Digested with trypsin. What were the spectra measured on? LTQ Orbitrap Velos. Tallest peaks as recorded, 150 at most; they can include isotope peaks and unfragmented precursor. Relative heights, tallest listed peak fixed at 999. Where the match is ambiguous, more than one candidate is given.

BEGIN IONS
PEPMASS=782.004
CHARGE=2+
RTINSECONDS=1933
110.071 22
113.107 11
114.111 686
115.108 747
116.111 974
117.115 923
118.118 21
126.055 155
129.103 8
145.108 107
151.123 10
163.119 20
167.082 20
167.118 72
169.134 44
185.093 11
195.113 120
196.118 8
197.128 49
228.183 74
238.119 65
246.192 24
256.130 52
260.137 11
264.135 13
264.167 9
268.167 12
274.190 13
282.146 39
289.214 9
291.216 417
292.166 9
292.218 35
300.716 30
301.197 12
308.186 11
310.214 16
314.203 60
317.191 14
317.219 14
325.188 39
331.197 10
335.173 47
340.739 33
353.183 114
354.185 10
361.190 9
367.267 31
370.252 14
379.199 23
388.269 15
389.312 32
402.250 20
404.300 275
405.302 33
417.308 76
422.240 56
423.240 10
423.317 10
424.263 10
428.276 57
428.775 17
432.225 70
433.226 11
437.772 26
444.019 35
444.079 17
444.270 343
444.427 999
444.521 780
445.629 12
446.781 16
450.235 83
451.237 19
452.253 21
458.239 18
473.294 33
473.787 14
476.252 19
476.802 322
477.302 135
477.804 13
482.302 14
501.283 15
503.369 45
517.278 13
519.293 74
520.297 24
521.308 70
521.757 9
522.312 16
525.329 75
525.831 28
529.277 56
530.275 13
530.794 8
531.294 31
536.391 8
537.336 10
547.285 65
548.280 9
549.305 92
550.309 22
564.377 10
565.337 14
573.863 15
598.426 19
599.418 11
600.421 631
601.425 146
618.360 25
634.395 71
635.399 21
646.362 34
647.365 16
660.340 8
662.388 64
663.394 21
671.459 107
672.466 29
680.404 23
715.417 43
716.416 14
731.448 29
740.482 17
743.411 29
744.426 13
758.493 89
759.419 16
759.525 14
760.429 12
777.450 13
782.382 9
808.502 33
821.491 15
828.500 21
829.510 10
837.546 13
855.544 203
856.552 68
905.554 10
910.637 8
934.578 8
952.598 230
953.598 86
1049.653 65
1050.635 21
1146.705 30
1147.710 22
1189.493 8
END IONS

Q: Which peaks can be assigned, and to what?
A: 291.22 (y1); 404.30 (y2); 503.37 (y3); 600.42 (y4); 671.46 (y5); 758.49 (y6); 855.54 (y7); 428.28 (y7^2); 952.60 (y8); 476.80 (y8^2); 1049.65 (y9); 525.33 (y9^2); 1146.71 (y10); 417.31 (b1); 446.78 (b6^2); 482.30 (b7^2); 274.19 (y1-17); 740.48 (y6-18); 565.34 (y10-17^2); 437.77 (b6-18^2); 473.29 (b7-18^2); 473.79 (b7-17^2); 389.31 (a1); 238.12 (int PSA-18); 256.13 (int PSA); 264.14 (int PPS-18); 268.17 (int APV); 282.15 (int PPS); 292.17 (int PPP); 310.21 (int PVI); 353.18 (int PPSA); 379.20 (int PPPS); 450.24 (int PPPSA); 452.25 (int PSAPV); 476.25 (int PPPPS); 549.31 (int PPSAPV); 145.11 (intact tag); 114.11 (reporter); 115.11 (reporter); 116.11 (reporter); 117.12 (reporter); 118.12 (reporter iso1); 292.22 (y1 iso1); 354.19 (int PPSA iso1); 405.30 (y2 iso1); 428.78 (y7^2 iso1); 451.24 (int PPPSA iso1); 477.30 (y8^2 iso1); 477.80 (y8^2 iso2); 525.83 (y9^2 iso1); 550.31 (int PPSAPV iso1); 601.43 (y4 iso1); 672.47 (y5 iso1); 856.55 (y7 iso1); 953.60 (y8 iso1); 1147.71 (y10 iso1)

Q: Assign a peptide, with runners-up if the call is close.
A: [+144.1021]-K[+144.1021]PPPPSAPVIK[+144.1021], confident

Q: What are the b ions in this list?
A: b1, b6 and b7.

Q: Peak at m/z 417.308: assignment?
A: Peak m/z 417.308 -> b1: the first residue (K), charge 1+.

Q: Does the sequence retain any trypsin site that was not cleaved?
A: None were missed.

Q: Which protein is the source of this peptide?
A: SH3 domain-containing kinase-binding protein 1 (SH3KBP1, Q96B97), residues 339 to 349.